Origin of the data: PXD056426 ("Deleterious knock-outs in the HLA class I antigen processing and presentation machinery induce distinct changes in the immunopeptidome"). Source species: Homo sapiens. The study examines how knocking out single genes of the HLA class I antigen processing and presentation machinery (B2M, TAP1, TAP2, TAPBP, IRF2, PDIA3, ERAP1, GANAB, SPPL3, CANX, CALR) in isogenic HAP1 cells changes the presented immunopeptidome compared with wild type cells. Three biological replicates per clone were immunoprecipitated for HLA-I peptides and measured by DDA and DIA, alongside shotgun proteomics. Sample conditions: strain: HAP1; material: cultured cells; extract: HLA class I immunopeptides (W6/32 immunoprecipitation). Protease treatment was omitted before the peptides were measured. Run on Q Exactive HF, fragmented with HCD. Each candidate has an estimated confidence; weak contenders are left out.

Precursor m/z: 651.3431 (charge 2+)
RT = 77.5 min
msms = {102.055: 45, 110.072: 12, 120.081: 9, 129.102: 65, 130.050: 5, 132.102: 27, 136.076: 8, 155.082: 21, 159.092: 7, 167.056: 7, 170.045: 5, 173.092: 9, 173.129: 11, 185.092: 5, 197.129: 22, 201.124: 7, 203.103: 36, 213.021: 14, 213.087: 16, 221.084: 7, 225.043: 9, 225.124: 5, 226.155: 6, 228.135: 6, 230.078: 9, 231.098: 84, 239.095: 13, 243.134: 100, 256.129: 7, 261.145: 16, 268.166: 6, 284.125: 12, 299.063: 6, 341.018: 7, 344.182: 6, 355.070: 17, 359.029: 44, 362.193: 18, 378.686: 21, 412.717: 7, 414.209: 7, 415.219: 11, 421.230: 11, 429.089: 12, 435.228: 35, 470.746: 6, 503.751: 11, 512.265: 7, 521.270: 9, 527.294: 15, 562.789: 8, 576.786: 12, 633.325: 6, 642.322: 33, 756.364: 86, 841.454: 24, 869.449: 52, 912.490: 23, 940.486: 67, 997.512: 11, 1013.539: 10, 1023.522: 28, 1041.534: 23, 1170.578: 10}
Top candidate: REQIDNLATEL (confident)
Modified residues: none | Theoretical neutral mass: 1300.6623 Da | Mass error: +7.2 ppm | Cleavages seen: 8 of 10 | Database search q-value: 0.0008 | Protein match: SNARE-associated protein Snapin (SNAPIN, O95295) | Species: Homo sapiens | Order not fixed by the main ion series: R1-Q3
Peak annotations: 102.055 is immonium E, 132.102 is y1, 155.082 is int AT-H2O, 173.092 is int AT, 203.103 is int TE-CO, 213.087 is int TE-H2O, 228.135 is int NL, 230.078 is int DN, 231.098 is int TE, 243.134 is y2-H2O, 261.145 is y2, 344.182 is y3-H2O, 362.193 is y3, 378.686 is b6(2+), 414.209 is b3, 415.219 is y4-H2O, 435.228 is b7(2+), 470.746 is b8(2+), 512.265 is b9-H2O(2+), 521.270 is b9(2+), 527.294 is b4, 576.786 is b10-H2O(2+), 642.322 is b5, 756.364 is b6, 841.454 is a7, 869.449 is b7, 912.490 is a8, 940.486 is b8, 1013.539 is a9, 1023.522 is b9-H2O, 1041.534 is b9, 1170.578 is b10